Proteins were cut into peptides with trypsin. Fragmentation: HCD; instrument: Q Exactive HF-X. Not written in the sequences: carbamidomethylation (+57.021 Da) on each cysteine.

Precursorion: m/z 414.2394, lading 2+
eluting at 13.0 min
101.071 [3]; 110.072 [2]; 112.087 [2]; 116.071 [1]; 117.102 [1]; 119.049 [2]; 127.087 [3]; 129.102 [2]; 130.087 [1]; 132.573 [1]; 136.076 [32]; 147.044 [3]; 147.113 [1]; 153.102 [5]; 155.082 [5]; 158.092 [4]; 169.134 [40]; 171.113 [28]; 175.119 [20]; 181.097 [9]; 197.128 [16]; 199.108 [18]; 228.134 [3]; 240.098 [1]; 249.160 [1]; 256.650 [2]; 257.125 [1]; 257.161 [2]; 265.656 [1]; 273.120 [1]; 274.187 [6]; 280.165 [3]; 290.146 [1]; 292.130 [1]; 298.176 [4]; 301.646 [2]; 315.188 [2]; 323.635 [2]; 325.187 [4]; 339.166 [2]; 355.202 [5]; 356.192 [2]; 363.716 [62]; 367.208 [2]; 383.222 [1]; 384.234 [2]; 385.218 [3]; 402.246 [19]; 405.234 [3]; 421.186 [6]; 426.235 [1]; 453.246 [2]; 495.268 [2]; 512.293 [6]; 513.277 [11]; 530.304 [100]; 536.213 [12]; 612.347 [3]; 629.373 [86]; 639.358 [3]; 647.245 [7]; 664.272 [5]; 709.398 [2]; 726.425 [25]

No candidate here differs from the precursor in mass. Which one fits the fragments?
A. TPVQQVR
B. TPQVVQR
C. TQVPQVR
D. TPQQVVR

Select A (TPVQQVR). b and y ion matches: 12 for A, 8 for B, 6 for C and 7 for D.

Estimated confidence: 0.99
Identified fragments:
101.07	immonium Q
112.09	immonium R-NH3
158.09	y1-NH3+
169.13	internal PV-CO
171.11	a2+
175.12	y1+
181.10	b2-H2O+
197.13	internal PV
199.11	b2+
228.13	internal VQ
257.13	internal QQ
257.16	y2-NH3+
265.66	y4++
274.19	y2+
280.17	b3-H2O+
298.18	b3+
315.19	y5++
325.19	internal PVQ
355.20	y6-NH3++
356.19	internal VQQ
363.72	y6++
384.23	y3-H2O+
385.22	y3-NH3+
402.25	y3+
405.23	parent-H2O++
426.24	b4+
453.25	internal PVQQ
512.29	y4-H2O+
513.28	y4-NH3+
530.30	y4+
612.35	y5-NH3+
629.37	y5+
709.40	y6-NH3+
726.43	y6+